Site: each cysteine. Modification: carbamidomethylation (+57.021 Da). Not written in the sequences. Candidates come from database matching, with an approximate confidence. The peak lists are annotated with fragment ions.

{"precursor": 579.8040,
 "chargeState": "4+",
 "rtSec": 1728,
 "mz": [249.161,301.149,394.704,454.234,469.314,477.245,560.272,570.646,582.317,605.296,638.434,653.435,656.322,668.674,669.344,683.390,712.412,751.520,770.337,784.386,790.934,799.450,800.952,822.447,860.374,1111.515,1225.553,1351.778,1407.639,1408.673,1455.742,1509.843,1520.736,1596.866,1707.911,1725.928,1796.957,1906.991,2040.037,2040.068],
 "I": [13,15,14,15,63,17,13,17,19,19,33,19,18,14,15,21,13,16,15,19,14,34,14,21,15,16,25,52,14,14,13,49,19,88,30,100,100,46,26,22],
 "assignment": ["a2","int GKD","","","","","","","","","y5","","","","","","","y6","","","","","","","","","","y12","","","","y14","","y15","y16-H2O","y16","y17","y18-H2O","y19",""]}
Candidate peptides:
- YLDQAESSAGKDNGEIHLLKK: probable
Backbone bonds with an ion: 8 of 20
Protein: Tetratricopeptide repeat protein (D1632_02205, A0A3M7LGY9)
Position in protein: 97-117
Taxon: Chryseobacterium nematophagum
Measured neutral mass: 2315.187 Da

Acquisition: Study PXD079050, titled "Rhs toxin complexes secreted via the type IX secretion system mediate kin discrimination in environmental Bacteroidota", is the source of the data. The sample was sourced from Chryseobacterium nematophagum. Experimental condition: material: culture supernatant (secreted proteins); genotype: wild type; time: overnight culture; extract: TCA precipitation. Proteins were cut into peptides with trypsin. Mass spectrometer used: timsTOF HT.